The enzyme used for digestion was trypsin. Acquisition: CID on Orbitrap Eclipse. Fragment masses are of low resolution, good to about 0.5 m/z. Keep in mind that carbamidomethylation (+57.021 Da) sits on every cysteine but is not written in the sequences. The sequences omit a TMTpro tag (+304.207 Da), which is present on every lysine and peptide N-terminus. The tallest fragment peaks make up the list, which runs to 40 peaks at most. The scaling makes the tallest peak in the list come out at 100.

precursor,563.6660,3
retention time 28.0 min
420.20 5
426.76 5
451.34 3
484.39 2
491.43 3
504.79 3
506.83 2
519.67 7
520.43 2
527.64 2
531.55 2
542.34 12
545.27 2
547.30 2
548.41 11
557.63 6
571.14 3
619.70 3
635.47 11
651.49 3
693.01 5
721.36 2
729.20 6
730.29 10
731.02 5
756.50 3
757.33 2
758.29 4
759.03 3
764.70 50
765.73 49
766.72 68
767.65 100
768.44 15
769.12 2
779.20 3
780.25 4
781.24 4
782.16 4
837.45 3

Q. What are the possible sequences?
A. QPHNGFRPK (confidence 90%)

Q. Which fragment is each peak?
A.
451.34 → y1
548.41 → y2

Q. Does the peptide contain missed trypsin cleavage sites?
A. No, none.

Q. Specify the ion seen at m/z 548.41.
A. You are looking at y2 at m/z 548.41, which corresponds to the last 2 residues (PK), charge 1+.

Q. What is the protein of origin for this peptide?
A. SPATS2-like protein (SPATS2L, Q9NUQ6), residues 474 to 482.

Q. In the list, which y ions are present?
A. y1 and y2.